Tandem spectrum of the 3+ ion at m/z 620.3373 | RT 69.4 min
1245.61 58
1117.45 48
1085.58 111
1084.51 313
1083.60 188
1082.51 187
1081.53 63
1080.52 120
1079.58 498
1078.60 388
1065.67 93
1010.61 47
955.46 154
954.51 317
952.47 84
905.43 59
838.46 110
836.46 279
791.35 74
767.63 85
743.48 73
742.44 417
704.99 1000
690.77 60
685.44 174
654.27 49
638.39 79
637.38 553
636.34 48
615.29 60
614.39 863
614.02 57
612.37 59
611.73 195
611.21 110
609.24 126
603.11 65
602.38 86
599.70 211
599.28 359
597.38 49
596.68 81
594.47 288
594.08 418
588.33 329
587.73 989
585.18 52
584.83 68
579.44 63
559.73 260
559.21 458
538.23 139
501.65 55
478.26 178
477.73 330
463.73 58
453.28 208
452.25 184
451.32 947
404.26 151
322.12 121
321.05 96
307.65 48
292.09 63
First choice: [TMTpro]-FGQPGYYGAYK[TMTpro] (very high, 99%)
Mods: a TMTpro tag on the N-terminus and a TMTpro tag on K11
Theoretical neutral mass: 1857.9911 Da
Precursor mass error: -0.5 ppm
Intensity explained: 53%
Backbone bonds with an ion: 7 of 10
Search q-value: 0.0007
Protein: Secreted protein (KY5_7565, A0A291QM91)
Protein's organism: Streptomyces formicae
Observed mass: 1857.990 Da
Order not fixed by the main ion series: F1-Q3, P4-G5
Fragment matches: 307.65 = y2++ | 451.32 = y1 | 453.28 = y5++ | 477.73 = b6++ | 559.21 = b7++ | 587.73 = b8++ | 597.38 = y2-NH3 | 611.73 = y8++ | 614.39 = y2 | 615.29 = y2 M+1 | 637.38 = b3 | 638.39 = b3 M+1 | 685.44 = y3 | 704.99 = b10++ | 742.44 = y4 | 743.48 = y4 M+1 | 791.35 = b5 | 905.43 = y5 | 954.51 = b6 | 955.46 = b6 M+1 | 1117.45 = b7 | 1245.61 = b9

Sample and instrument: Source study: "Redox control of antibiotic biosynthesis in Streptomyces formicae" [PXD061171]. The material is from Streptomyces formicae. Recorded for this sample: material: whole-cell biomass; medium: SFM agar; time: 5 days growth. Enzymatic digestion was performed using trypsin. The instrument was Orbitrap Eclipse, and the fragmentation method was CID. Fragment masses are of low resolution, good to about 0.5 m/z.